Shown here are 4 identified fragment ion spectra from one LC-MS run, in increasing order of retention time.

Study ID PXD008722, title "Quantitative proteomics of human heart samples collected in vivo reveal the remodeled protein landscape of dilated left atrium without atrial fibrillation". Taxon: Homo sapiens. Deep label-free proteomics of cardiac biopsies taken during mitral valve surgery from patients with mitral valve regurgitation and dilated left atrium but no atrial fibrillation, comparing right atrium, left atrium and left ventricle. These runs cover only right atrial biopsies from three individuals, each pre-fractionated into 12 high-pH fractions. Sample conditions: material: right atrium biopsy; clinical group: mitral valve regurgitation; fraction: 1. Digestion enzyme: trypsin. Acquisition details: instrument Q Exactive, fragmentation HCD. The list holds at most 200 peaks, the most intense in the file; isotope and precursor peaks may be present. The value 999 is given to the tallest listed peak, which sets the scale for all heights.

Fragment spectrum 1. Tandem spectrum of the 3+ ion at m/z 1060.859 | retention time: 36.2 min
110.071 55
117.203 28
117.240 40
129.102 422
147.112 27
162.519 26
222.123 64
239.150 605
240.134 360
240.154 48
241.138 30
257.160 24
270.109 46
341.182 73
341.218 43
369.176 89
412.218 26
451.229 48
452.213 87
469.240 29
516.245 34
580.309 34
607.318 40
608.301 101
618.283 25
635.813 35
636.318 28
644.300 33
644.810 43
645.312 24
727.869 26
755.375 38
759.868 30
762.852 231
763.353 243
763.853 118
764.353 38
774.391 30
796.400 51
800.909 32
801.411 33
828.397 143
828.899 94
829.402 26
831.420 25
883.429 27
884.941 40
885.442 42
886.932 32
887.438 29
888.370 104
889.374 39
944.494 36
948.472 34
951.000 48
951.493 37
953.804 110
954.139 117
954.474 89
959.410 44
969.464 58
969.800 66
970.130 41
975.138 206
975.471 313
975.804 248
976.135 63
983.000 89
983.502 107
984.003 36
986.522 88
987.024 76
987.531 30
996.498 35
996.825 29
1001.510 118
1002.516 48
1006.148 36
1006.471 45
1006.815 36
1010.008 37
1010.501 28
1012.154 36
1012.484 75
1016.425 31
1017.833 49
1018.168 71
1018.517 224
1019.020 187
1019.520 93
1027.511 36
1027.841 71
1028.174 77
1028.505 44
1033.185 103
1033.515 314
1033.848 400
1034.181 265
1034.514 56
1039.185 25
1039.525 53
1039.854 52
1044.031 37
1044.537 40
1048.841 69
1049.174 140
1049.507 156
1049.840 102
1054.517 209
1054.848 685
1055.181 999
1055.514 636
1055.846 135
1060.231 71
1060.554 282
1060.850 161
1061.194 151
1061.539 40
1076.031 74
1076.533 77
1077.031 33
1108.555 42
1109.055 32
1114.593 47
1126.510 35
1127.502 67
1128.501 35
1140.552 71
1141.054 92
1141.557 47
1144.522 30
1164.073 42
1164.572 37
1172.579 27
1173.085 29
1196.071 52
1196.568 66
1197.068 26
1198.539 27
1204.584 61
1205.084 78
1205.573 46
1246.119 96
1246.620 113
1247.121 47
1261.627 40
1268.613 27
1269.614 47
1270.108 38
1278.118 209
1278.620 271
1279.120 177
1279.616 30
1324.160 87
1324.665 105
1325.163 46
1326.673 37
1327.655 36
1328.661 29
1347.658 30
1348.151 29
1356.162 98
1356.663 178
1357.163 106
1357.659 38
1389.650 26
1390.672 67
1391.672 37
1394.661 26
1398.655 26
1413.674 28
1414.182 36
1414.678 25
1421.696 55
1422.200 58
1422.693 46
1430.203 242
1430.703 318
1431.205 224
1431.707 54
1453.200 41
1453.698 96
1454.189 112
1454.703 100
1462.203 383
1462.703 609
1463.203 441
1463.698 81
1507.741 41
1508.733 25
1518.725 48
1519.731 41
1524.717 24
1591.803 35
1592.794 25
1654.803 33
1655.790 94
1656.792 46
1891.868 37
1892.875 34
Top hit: QKPDGVFQEDAPVIHQEM[Oxidation]IGGLRNNNEK picked at isotope +1 (prob. 99%)
Order taken from the database: P12-V13, G21-L22, N24-E27
Marked peaks: 147.112 y1; 618.283 y5; 774.391 y6; 944.494 y8; 1001.510 y9; 1114.593 y10; 1261.627 y11; 1390.672 y12; 1518.725 y13; 759.868 y13^2+; 1655.790 y14; 828.397 y14^2+; 884.941 y15^2+; 983.000 y17^2+; 1018.517 y18^2+; 1076.031 y19^2+; 1140.552 y20^2+; 1204.584 y21^2+; 1278.118 y22^2+; 1327.655 y23^2+; 1356.162 y24^2+; 1413.674 y25^2+; 1462.203 y26^2+; 975.138 y26^3+; 1017.833 y27^3+; 257.160 b2; 469.240 b4; 1144.522 b10; 831.420 b15^2+; 129.102 y1-H2O; 1326.673 y12-CH4SO; 727.869 y13-CH4SO^2+; 796.400 y14-CH4SO^2+; 951.000 y17-CH4SO^2+; 986.522 y18-CH4SO^2+; 1010.008 y18-NH3^2+; 1044.031 y19-CH4SO^2+; 1108.555 y20-CH4SO^2+; 1172.579 y21-CH4SO^2+; 1196.071 y21-NH3^2+; 1246.119 y22-CH4SO^2+; 1269.614 y22-NH3^2+; 1324.160 y24-CH4SO^2+; 1347.658 y24-NH3^2+; 1430.203 y26-CH4SO^2+; 1453.200 y26-H2O^2+; 1453.698 y26-NH3^2+; 239.150 b2-H2O; 240.134 b2-NH3; 451.229 b4-H2O; 452.213 b4-NH3; 607.318 b6-H2O; 608.301 b6-NH3; 755.375 b7-NH3; 883.429 b8-NH3; 1126.510 b10-H2O; 1127.502 b10-NH3; 1198.539 b11-NH3; 1394.661 b13-NH3; 1507.741 b14-NH3; 886.932 b16-NH3^2+; 1039.185 parent-CH4SO^3+; 1054.517 parent-H2O^3+; 1054.848 parent-NH3^3+; 270.109 internal PDG; 341.182 internal KPD; 341.218 internal IGGL; 369.176 internal PDGV; 516.245 internal PDGVF; 644.300 internal PDGVFQ; 110.071 imm. H; 240.154 b2-H2O M+1; 241.138 b2-NH3 M+1; 828.899 y14^2+ M+1; 829.402 y14^2+ M+2; 885.442 y15^2+ M+1; 887.438 b16-NH3^2+ M+1; 975.471 y26^3+ M+1; 975.804 y26^3+ M+2; 976.135 y26^3+ M+3; 983.502 y17^2+ M+1; 984.003 y17^2+ M+2; 987.024 y18-CH4SO^2+ M+1; 987.531 y18-CH4SO^2+ M+2; 1002.516 y9 M+1; 1010.501 y18-NH3^2+ M+1; 1018.168 y27^3+ M+1; 1019.020 y18^2+ M+1; 1019.520 y18^2+ M+2; 1039.525 parent-CH4SO^3+ M+1; 1039.854 parent-CH4SO^3+ M+2; 1044.537 y19-CH4SO^2+ M+1; 1055.181 parent-NH3^3+ M+1; 1055.514 parent-NH3^3+ M+2; 1055.846 parent-NH3^3+ M+3; 1076.533 y19^2+ M+1; 1077.031 y19^2+ M+2; 1109.055 y20-CH4SO^2+ M+1; 1128.501 b10-NH3 M+1; 1141.054 y20^2+ M+1; 1141.557 y20^2+ M+2; 1173.085 y21-CH4SO^2+ M+1; 1196.568 y21-NH3^2+ M+1; 1197.068 y21-NH3^2+ M+2; 1205.084 y21^2+ M+1; 1246.620 y22-CH4SO^2+ M+1; 1247.121 y22-CH4SO^2+ M+2; 1270.108 y22-NH3^2+ M+1; 1278.620 y22^2+ M+1; 1279.120 y22^2+ M+2; 1279.616 y22^2+ M+3; 1324.665 y24-CH4SO^2+ M+1; 1325.163 y24-CH4SO^2+ M+2; 1348.151 y24-NH3^2+ M+1; 1356.663 y24^2+ M+1; 1357.163 y24^2+ M+2; 1357.659 y24^2+ M+3; 1391.672 y12 M+1; 1414.182 y25^2+ M+1; 1414.678 y25^2+ M+2; 1430.703 y26-CH4SO^2+ M+1; 1431.205 y26-CH4SO^2+ M+2; 1431.707 y26-CH4SO^2+ M+3; 1454.189 y26-NH3^2+ M+1; 1454.703 y26-NH3^2+ M+2; 1462.703 y26^2+ M+1; 1463.203 y26^2+ M+2; 1463.698 y26^2+ M+3; 1508.733 b14-NH3 M+1; 1519.731 y13 M+1; 1656.792 y14 M+1

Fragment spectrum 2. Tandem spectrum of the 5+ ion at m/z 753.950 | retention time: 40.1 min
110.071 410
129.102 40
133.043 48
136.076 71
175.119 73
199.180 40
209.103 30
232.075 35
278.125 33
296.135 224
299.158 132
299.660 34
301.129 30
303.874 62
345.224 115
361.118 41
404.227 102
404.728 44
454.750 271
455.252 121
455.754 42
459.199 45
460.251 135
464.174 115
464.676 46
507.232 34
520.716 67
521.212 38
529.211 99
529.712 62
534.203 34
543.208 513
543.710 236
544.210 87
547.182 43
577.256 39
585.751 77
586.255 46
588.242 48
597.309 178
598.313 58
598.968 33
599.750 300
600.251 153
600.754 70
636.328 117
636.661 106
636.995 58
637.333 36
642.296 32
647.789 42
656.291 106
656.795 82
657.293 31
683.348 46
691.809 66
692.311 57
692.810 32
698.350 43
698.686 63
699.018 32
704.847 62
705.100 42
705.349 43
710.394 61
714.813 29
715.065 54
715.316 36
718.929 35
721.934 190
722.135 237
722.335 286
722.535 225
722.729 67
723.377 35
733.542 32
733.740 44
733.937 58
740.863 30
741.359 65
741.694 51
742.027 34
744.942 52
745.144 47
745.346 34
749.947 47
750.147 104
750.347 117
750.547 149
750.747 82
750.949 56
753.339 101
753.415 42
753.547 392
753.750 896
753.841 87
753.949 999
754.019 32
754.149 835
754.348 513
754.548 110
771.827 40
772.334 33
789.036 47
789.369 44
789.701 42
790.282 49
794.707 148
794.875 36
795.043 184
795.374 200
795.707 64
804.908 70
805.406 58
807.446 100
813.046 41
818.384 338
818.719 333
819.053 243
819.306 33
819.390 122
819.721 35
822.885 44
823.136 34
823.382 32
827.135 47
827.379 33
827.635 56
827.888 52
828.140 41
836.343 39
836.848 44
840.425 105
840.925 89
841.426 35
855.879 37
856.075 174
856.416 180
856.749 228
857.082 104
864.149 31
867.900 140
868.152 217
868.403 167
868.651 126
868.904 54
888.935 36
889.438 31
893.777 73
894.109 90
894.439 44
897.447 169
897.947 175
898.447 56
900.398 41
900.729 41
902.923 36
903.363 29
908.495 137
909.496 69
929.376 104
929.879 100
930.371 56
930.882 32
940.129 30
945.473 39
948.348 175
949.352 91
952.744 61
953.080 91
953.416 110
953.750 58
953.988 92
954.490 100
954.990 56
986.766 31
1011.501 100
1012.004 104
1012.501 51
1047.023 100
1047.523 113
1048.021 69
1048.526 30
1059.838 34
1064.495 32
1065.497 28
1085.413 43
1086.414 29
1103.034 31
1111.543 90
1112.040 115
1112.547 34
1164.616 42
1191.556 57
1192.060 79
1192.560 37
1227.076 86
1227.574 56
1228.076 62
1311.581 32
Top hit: TGHYEC[Carbamidomethyl]AEHLIAC[Carbamidomethyl]EADLNAKDREGDTPLHDAVR picked at isotope +2 (prob. 99%)
Order taken from the database: T1-G2, C6-A7, R22-D25, A31-V32
Marked peaks: 175.119 y1; 345.224 y3; 460.251 y4; 597.309 y5; 299.158 y5^2+; 710.394 y6; 807.446 y7; 404.227 y7^2+; 908.495 y8; 454.750 y8^2+; 683.348 y12^2+; 740.863 y13^2+; 804.908 y14^2+; 840.425 y15^2+; 897.447 y16^2+; 953.988 y17^2+; 636.328 y17^3+; 1011.501 y18^2+; 1047.023 y19^2+; 698.350 y19^3+; 1111.543 y20^2+; 741.359 y20^3+; 1191.556 y21^2+; 794.707 y21^3+; 1227.076 y22^2+; 818.384 y22^3+; 856.075 y23^3+; 893.777 y24^3+; 721.934 y31^5+; 296.135 b3; 459.199 b4; 588.242 b5; 819.306 b7; 948.348 b8; 1085.413 b9; 543.208 b9^2+; 599.750 b10^2+; 1311.581 b11; 656.291 b11^2+; 691.809 b12^2+; 771.827 b13^2+; 836.343 b14^2+; 929.376 b16^2+; 952.744 b25^3+; 888.935 y16-NH3^2+; 945.473 y17-NH3^2+; 1103.034 y20-NH3^2+; 278.125 b3-H2O; 534.203 b9-H2O^2+; 749.947 parent-H2O^5+; 750.147 parent-NH3^5+; 753.547 parent^5+; 232.075 internal C[Carbamidomethyl]A; 301.129 internal HY; 361.118 internal EC[Carbamidomethyl]A; 110.071 imm. H; 133.043 imm. C(cam); 136.076 imm. Y; 299.660 y5^2+ M+1; 404.728 y7^2+ M+1; 455.252 y8^2+ M+1; 455.754 y8^2+ M+2; 543.710 b9^2+ M+1; 544.210 b9^2+ M+2; 598.313 y5 M+1; 600.251 b10^2+ M+1; 600.754 b10^2+ M+2; 636.661 y17^3+ M+1; 636.995 y17^3+ M+2; 637.333 y17^3+ M+3; 656.795 b11^2+ M+1; 657.293 b11^2+ M+2; 692.311 b12^2+ M+1; 692.810 b12^2+ M+2; 698.686 y19^3+ M+1; 699.018 y19^3+ M+2; 722.135 y31^5+ M+1; 722.335 y31^5+ M+2; 722.535 y31^5+ M+3; 741.694 y20^3+ M+1; 742.027 y20^3+ M+2; 750.347 parent-NH3^5+ M+1; 750.547 parent-NH3^5+ M+2; 750.747 parent-NH3^5+ M+3; 753.750 parent^5+ M+1; 753.949 parent^5+ M+2; 754.149 parent^5+ M+3; 772.334 b13^2+ M+1; 795.043 y21^3+ M+1; 795.374 y21^3+ M+2; 795.707 y21^3+ M+3; 805.406 y14^2+ M+1; 818.719 y22^3+ M+1; 819.053 y22^3+ M+2; 819.390 y22^3+ M+3; 836.848 b14^2+ M+1; 840.925 y15^2+ M+1; 841.426 y15^2+ M+2; 856.416 y23^3+ M+1; 856.749 y23^3+ M+2; 857.082 y23^3+ M+3; 889.438 y16-NH3^2+ M+1; 894.109 y24^3+ M+1; 894.439 y24^3+ M+2; 897.947 y16^2+ M+1; 898.447 y16^2+ M+2; 909.496 y8 M+1; 929.879 b16^2+ M+1; 949.352 b8 M+1; 953.080 b25^3+ M+1; 953.416 b25^3+ M+2; 953.750 b25^3+ M+3; 954.490 y17^2+ M+1; 954.990 y17^2+ M+2; 1012.004 y18^2+ M+1; 1012.501 y18^2+ M+2; 1047.523 y19^2+ M+1; 1048.021 y19^2+ M+2; 1048.526 y19^2+ M+3; 1086.414 b9 M+1; 1112.040 y20^2+ M+1; 1112.547 y20^2+ M+2; 1192.060 y21^2+ M+1; 1192.560 y21^2+ M+2; 1227.574 y22^2+ M+1; 1228.076 y22^2+ M+2

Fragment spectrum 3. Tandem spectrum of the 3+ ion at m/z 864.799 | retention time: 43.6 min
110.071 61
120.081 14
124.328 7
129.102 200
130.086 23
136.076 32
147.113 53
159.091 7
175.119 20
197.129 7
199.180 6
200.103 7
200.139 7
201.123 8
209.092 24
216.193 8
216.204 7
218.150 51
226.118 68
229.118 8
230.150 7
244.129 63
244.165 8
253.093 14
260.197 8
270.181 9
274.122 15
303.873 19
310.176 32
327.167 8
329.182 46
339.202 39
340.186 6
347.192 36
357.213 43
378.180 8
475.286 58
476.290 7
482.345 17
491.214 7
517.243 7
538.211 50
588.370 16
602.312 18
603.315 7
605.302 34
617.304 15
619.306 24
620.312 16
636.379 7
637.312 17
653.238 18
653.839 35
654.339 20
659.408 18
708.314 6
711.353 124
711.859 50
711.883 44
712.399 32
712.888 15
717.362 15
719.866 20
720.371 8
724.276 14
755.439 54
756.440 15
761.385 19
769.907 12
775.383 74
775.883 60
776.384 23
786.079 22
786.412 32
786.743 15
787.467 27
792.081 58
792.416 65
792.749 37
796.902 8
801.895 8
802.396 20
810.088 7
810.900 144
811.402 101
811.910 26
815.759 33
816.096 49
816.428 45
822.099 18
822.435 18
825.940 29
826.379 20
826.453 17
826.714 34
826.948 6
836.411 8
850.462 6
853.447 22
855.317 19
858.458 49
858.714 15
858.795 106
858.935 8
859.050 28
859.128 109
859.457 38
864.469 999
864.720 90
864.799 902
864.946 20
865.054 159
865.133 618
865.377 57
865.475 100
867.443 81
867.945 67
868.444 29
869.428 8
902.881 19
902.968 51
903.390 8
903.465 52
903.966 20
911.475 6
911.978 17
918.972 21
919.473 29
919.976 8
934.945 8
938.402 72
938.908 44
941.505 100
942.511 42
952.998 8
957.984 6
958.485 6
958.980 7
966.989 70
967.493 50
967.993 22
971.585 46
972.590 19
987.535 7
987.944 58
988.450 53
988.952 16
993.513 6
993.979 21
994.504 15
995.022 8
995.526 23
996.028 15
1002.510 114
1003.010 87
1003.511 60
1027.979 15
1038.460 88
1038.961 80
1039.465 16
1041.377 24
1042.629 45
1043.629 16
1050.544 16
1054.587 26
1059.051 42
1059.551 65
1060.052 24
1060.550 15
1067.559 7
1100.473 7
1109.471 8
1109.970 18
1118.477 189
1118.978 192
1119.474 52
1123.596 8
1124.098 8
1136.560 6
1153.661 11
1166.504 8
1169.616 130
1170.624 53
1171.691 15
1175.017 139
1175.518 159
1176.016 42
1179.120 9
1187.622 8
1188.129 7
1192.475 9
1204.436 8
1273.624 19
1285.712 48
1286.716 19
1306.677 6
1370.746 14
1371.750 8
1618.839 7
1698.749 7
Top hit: RIVITGDADIDHDQALAQAIKEAK picked at isotope +1 (prob. 99%)
Order taken from the database: R1-I4, T5-D7, A8-D9
Marked peaks: 147.113 y1; 218.150 y2; 347.192 y3; 475.286 y4; 588.370 y5; 659.408 y6; 787.467 y7; 971.585 y9; 1042.629 y10; 1285.712 y12; 711.883 y13^2+; 825.940 y15^2+; 918.972 y17^2+; 482.345 b4; 755.439 b7; 941.505 b9; 1054.587 b10; 1169.616 b11; 1306.677 b12; 653.839 b12^2+; 711.353 b13^2+; 775.383 b14^2+; 810.900 b15^2+; 867.443 b16^2+; 902.968 b17^2+; 966.989 b18^2+; 1002.510 b19^2+; 1059.051 b20^2+; 1187.622 b22^2+; 129.102 y1-H2O; 130.086 y1-NH3; 200.139 y2-H2O; 201.123 y2-NH3; 329.182 y3-H2O; 1153.661 y11-NH3; 801.895 b15-H2O^2+; 858.935 b16-NH3^2+; 957.984 b18-H2O^2+; 993.513 b19-H2O^2+; 1050.544 b20-NH3^2+; 858.458 parent-H2O^3+; 858.795 parent-NH3^3+; 864.469 parent^3+; 200.103 internal QA; 229.118 internal DI; 253.093 internal DH; 110.071 imm. H; 476.290 y4 M+1; 654.339 b12^2+ M+1; 711.859 b13^2+ M+1; 756.440 b7 M+1; 775.883 b14^2+ M+1; 776.384 b14^2+ M+2; 802.396 b15-H2O^2+ M+1; 811.402 b15^2+ M+1; 811.910 b15^2+ M+2; 859.128 parent-NH3^3+ M+1; 859.457 parent-NH3^3+ M+2; 864.799 parent^3+ M+1; 865.133 parent^3+ M+2; 865.475 parent^3+ M+3; 867.945 b16^2+ M+1; 868.444 b16^2+ M+2; 903.465 b17^2+ M+1; 903.966 b17^2+ M+2; 919.473 y17^2+ M+1; 919.976 y17^2+ M+2; 942.511 b9 M+1; 958.485 b18-H2O^2+ M+1; 958.980 b18-H2O^2+ M+2; 967.493 b18^2+ M+1; 967.993 b18^2+ M+2; 972.590 y9 M+1; 1003.010 b19^2+ M+1; 1003.511 b19^2+ M+2; 1043.629 y10 M+1; 1059.551 b20^2+ M+1; 1060.052 b20^2+ M+2; 1060.550 b20^2+ M+3; 1170.624 b11 M+1; 1188.129 b22^2+ M+1; 1286.716 y12 M+1

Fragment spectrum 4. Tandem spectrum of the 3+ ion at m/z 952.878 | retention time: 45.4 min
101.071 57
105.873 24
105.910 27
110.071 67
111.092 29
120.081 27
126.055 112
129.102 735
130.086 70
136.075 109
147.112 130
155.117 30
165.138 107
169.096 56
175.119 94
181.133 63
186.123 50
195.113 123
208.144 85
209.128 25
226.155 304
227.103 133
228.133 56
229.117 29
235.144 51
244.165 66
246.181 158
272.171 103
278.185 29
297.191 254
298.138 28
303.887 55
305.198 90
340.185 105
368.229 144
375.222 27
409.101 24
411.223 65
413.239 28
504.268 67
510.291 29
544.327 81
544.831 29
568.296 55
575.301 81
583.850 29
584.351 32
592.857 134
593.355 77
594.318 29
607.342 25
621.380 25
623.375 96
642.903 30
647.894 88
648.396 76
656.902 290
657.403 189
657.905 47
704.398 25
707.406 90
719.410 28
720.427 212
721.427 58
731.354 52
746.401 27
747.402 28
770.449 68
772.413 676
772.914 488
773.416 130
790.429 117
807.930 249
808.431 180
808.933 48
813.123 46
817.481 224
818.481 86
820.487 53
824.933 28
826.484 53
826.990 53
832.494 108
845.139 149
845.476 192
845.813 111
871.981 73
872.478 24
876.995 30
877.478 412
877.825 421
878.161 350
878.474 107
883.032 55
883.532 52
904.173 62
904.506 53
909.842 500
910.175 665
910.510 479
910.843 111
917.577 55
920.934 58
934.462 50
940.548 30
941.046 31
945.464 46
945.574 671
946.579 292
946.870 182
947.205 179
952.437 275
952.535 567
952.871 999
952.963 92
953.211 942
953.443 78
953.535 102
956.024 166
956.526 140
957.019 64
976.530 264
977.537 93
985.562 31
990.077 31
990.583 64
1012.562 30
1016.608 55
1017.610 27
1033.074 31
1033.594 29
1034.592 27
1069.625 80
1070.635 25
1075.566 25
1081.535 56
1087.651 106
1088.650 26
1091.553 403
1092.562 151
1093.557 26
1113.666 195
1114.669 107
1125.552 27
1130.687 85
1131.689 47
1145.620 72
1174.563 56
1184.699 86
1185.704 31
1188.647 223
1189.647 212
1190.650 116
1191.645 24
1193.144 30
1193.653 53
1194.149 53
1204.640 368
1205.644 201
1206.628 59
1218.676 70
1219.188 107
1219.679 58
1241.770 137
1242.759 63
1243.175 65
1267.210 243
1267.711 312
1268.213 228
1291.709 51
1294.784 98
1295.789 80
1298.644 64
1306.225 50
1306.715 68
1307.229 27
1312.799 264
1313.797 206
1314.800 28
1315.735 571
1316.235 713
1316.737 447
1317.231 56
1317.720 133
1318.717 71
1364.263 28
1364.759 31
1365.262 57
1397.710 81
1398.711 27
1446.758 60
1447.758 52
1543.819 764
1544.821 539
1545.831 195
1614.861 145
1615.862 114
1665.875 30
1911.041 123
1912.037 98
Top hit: KPPPPTTLIPAKAPEIIDVSSKAEEVK picked at isotope +1 (prob. 95%)
Order taken from the database: P5-T7, P10-A11, S21-K22
Marked peaks: 147.112 y1; 246.181 y2; 375.222 y3; 504.268 y4; 575.301 y5; 790.429 y7; 976.530 y9; 1091.553 y10; 1204.640 y11; 1317.720 y12; 1446.758 y13; 1543.819 y14; 772.413 y14^2+; 1614.861 y15; 807.930 y15^2+; 871.981 y16^2+; 1911.041 y18; 956.024 y18^2+; 1012.562 y19^2+; 1218.676 y23^2+; 1267.210 y24^2+; 845.139 y24^3+; 1315.735 y25^2+; 1364.263 y26^2+; 909.842 y26^3+; 226.155 b2; 719.410 b7; 832.494 b8; 945.574 b9; 1113.666 b11; 1241.770 b12; 621.380 b12^2+; 1312.799 b13; 656.902 b13^2+; 826.484 b16^2+; 883.032 b17^2+; 940.548 b18^2+; 990.077 b19^2+; 1033.594 b20^2+; 129.102 y1-H2O; 130.086 y1-NH3; 208.144 b2-H2O; 209.128 b2-NH3; 305.198 b3-H2O; 1294.784 b13-H2O; 647.894 b13-H2O^2+; 817.481 b16-H2O^2+; 917.577 a9; 946.870 parent-NH3^3+; 952.535 parent^3+; 169.096 internal PA; 195.113 internal PP; 227.103 internal PE; 229.117 internal ID; 297.191 internal PAK; 298.138 internal APE; 340.185 internal PEI; 368.229 internal PAKA; 411.223 internal APEI; 413.239 internal PTTL; 510.291 internal PPTTL; 568.296 internal PEIID; 607.342 internal PPPTTL; 623.375 internal PPTTLI; 648.396 b13-H2O^2+ M+1; 657.403 b13^2+ M+1; 657.905 b13^2+ M+2; 772.914 y14^2+ M+1; 773.416 y14^2+ M+2; 808.431 y15^2+ M+1; 808.933 y15^2+ M+2; 826.990 b16^2+ M+1; 845.476 y24^3+ M+1; 845.813 y24^3+ M+2; 872.478 y16^2+ M+1; 883.532 b17^2+ M+1; 910.175 y26^3+ M+1; 910.510 y26^3+ M+2; 910.843 y26^3+ M+3; 941.046 b18^2+ M+1; 946.579 b9 M+1; 947.205 parent-NH3^3+ M+1; 952.871 parent^3+ M+1; 953.211 parent^3+ M+2; 956.526 y18^2+ M+1; 977.537 y9 M+1; 990.583 b19^2+ M+1; 1092.562 y10 M+1; 1093.557 y10 M+2; 1114.669 b11 M+1; 1205.644 y11 M+1; 1219.188 y23^2+ M+1; 1267.711 y24^2+ M+1; 1268.213 y24^2+ M+2; 1295.789 b13-H2O M+1; 1313.797 b13 M+1; 1314.800 b13 M+2; 1316.235 y25^2+ M+1; 1316.737 y25^2+ M+2; 1317.231 y25^2+ M+3; 1318.717 y12 M+1; 1364.759 y26^2+ M+1; 1365.262 y26^2+ M+2; 1447.758 y13 M+1; 1544.821 y14 M+1; 1545.831 y14 M+2; 1615.862 y15 M+1; 1912.037 y18 M+1